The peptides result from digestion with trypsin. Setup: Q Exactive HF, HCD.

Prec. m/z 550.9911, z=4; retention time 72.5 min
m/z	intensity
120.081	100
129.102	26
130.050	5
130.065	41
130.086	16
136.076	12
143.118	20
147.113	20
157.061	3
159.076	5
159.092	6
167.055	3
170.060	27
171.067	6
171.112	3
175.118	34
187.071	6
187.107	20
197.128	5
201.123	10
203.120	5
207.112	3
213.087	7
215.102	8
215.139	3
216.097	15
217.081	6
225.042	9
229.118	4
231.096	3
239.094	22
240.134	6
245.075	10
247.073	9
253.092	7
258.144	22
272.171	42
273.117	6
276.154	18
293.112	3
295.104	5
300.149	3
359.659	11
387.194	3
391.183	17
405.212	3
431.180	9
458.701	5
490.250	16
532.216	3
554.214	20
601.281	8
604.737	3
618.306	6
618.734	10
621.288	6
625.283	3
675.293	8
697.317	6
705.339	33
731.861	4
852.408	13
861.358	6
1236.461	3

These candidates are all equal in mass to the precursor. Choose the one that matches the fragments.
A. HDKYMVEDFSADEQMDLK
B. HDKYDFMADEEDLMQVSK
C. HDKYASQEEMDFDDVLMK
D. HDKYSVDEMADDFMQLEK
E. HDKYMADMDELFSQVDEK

Pick E, HDKYMADMDELFSQVDEK. Matched ions (b and y): 3 for A, 2 for B, 2 for C, 4 for D and 14 for E.

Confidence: 99%
Peak labels: 120.08 = Imm-F, 129.10 = y1-H2O, 130.09 = y1-NH3, 136.08 = Imm-Y, 147.11 = y1, 159.08 = internal-AD-CO, 187.07 = internal-AD, 187.11 = internal-VD-CO, 215.10 = internal-VD, 216.10 = internal-SQ, 217.08 = internal-DE-CO, 245.08 = internal-DE, 247.07 = internal-DM, 253.09 = b2, 258.14 = y2-H2O, 276.15 = y2, 391.18 = y3, 431.18 = b7++, 490.25 = y4, 554.21 = b9++, 601.28 = y5-NH3, 618.31 = y5, 618.73 = b10++, 675.29 = b5, 705.34 = y6, 852.41 = y7, 861.36 = b7, 1236.46 = b10